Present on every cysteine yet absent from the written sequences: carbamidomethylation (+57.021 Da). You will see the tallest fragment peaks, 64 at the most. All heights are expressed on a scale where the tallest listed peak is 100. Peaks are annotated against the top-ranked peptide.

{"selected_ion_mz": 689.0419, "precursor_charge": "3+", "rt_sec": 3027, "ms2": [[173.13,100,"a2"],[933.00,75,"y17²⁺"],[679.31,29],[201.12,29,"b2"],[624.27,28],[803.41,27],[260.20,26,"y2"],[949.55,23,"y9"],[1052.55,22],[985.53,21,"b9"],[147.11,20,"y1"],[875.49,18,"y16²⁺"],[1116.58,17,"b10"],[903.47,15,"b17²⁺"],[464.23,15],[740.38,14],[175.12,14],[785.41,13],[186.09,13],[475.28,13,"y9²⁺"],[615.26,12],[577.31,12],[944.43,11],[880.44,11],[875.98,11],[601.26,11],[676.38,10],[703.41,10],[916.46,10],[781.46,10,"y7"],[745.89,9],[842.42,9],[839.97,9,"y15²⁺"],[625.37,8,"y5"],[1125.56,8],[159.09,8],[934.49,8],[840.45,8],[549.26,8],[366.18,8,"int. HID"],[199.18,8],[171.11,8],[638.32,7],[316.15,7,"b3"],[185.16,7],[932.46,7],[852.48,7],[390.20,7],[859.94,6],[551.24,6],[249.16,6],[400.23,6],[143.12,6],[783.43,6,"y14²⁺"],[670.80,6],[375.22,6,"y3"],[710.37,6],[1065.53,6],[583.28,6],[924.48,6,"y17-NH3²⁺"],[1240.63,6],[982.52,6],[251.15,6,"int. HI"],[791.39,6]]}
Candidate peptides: {"TVDALSRLEMPAGVHIDIK": "near certain"}
Modifications: none | Theoretical neutral mass: 2064.1038 Da | Cleavages seen: 11 of 18

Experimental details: Digestion: trypsin.